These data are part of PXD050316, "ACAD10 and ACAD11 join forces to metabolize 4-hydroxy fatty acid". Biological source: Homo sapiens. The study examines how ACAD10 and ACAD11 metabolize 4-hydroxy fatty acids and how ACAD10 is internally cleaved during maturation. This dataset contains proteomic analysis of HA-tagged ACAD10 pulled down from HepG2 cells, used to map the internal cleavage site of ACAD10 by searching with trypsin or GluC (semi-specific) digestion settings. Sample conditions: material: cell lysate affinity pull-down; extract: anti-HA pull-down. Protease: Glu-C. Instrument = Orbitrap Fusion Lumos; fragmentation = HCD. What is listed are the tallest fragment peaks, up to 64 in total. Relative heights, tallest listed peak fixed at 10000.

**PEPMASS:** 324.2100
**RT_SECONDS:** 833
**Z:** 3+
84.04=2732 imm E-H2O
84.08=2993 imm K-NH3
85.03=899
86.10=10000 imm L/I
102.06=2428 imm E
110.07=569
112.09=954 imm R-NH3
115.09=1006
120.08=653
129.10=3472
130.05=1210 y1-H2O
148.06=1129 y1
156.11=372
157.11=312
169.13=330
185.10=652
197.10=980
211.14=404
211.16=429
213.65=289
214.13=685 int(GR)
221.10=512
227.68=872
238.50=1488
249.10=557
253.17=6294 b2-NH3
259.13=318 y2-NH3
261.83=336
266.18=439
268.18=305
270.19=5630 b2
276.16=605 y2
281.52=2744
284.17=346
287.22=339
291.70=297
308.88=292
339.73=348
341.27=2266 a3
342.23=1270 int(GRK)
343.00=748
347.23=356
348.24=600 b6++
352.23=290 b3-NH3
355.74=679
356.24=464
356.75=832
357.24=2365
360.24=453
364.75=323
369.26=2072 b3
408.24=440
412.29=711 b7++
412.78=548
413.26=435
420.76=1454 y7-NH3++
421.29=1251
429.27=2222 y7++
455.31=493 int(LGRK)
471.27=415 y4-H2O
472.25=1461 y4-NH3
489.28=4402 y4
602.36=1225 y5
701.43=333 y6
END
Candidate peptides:
1) IRVLGRKE, confident
Chemical formula: C42H79N15O11 | Calculated monoisotopic mass: 969.6083 Da | Precursor mass error: -0.2 ppm | Explained intensity: 66% | Bonds covered: 6 of 7 | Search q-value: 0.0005 | Protein: pre-rRNA 2'-O-ribose RNA methyltransferase FTSJ3 (FTSJ3, Q8IY81) | Organism: Homo sapiens | Neutral mass: 969.608 Da